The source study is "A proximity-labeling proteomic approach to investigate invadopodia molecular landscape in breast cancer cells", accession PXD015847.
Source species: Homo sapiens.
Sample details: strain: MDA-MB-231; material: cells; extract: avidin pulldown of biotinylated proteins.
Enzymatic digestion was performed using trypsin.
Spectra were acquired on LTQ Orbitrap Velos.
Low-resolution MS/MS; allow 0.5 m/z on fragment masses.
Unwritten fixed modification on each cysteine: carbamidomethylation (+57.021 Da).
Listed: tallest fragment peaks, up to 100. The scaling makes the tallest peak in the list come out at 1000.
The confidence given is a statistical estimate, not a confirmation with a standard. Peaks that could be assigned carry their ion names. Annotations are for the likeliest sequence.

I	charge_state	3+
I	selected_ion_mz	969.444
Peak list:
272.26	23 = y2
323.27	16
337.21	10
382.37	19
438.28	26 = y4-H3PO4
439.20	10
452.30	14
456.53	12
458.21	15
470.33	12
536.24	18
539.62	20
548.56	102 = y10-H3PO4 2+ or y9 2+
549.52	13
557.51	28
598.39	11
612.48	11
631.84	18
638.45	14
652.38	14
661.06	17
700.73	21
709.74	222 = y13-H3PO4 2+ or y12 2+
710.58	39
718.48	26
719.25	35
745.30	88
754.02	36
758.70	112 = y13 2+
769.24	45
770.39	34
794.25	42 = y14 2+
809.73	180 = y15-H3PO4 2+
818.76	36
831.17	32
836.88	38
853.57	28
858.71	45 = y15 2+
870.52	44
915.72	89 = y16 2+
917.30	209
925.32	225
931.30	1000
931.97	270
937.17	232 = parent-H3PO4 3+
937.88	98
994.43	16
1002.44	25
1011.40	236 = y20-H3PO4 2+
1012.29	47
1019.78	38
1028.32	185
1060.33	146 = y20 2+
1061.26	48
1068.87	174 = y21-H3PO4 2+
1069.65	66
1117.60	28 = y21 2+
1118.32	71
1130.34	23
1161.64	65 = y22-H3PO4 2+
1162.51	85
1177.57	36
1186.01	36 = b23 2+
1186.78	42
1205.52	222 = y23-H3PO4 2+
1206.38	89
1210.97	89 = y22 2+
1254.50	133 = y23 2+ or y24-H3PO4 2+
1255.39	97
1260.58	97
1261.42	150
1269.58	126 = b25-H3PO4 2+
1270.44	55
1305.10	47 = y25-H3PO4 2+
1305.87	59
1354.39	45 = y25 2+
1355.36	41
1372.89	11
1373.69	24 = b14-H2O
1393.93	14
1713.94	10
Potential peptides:
* QATVSWDSGGSDEAPPKPSRPGYPS[+79.9663]PR 0.95
Modified residues: phosphorylation on S25 | Chemical formula: C122H185N36O45P | Matched intensity: 39% | From protein: Focal adhesion kinase 1 (PTK2, Q05397) | Residues: 698-724 | Protein's organism: Homo sapiens | Precursor neutral mass: 2905.310 Da